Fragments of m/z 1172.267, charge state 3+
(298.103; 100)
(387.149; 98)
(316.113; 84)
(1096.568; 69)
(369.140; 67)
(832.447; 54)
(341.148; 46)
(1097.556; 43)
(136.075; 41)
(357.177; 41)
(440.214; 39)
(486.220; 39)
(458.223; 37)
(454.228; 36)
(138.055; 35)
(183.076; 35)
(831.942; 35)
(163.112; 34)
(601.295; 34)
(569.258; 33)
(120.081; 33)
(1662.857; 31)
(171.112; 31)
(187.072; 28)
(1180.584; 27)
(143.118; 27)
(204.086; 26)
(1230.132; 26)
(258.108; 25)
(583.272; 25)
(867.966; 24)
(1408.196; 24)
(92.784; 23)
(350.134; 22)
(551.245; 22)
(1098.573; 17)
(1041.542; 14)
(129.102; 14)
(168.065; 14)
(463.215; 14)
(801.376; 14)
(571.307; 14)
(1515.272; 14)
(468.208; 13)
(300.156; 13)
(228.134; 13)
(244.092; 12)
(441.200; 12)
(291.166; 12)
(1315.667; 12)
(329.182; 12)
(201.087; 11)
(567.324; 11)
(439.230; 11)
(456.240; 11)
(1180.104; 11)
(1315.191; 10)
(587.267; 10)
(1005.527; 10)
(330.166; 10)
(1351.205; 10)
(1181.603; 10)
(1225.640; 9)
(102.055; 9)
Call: EADAVTLDAGLVYDAYLAPNN(deam)LKPVVAEFYGSK (speculative, 35%) or EADAVTLDAGLVYDAYLAPN(deam)NLKPVVAEFYGSK (speculative, 30%) or EADAVTLDAGLVYDAYLAPNNLKPVVAEFYGSK picked at isotope +1 (speculative, 20%)
Protein match: Serotransferrin (TF, P02787)
Organism: Homo sapiens
Precursor neutral mass: 3513.779 Da
Fragment annotation for the leading candidate: 102.06 is a1+, 120.08 is Imm-F, 129.10 is y1-H2O+, 136.08 is Imm-Y, 143.12 is int. AV-CO, 171.11 is int. AV, 183.08 is b2-H2O+, 187.07 is int. AD, 201.09 is b2+, 244.09 is int. DAG, 258.11 is int. ADA, 291.17 is y3+, 298.10 is b3-H2O+, 300.16 is int. LDA, 316.11 is b3+, 330.17 is int. TLD, 350.13 is int. YDA, 357.18 is int. ADAV, 369.14 is b4-H2O+, 387.15 is b4+, 440.21 is int. PNN(deam)L, 454.23 is y4+, 458.22 is a5+, 463.22 is int. DAYL, 468.21 is b5-H2O+, 486.22 is b5+, 569.26 is b6-H2O+, 587.27 is b6+, 601.30 is y5+, 801.38 is y7+, 832.45 is y15++, 867.97 is y16++, 1041.54 is y19++, 1096.57 is y10+, 1180.58 is y21++, 1230.13 is y22++, 1315.19 is y24++, 1408.20 is y26++, 1515.27 is y28++

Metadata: The sample was sourced from Homo sapiens. Spectra were acquired by HCD fragmentation.